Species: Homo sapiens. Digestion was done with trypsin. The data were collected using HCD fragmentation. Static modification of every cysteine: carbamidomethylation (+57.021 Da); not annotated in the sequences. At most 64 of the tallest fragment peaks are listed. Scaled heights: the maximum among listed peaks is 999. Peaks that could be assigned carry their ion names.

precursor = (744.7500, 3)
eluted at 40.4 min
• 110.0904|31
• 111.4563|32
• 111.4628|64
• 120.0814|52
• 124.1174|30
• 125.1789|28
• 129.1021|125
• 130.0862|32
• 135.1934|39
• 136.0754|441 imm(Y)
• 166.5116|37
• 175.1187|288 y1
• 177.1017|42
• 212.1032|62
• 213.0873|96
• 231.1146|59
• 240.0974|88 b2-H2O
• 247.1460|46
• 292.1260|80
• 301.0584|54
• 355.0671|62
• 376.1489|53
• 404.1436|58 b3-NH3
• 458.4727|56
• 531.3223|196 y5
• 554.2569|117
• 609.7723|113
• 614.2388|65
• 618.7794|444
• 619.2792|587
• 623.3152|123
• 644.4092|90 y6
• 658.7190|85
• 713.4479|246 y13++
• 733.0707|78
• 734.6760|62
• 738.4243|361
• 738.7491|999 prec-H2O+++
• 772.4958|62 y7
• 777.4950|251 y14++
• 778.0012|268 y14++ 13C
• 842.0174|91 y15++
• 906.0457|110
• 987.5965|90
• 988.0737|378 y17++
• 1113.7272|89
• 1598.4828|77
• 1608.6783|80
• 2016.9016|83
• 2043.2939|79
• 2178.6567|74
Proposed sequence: QEYQ(deam)EKGVRVLEKLGVTVR (more likely than not); QEYQEKGVRVLEKLGVTVR with an M+1 precursor (less likely)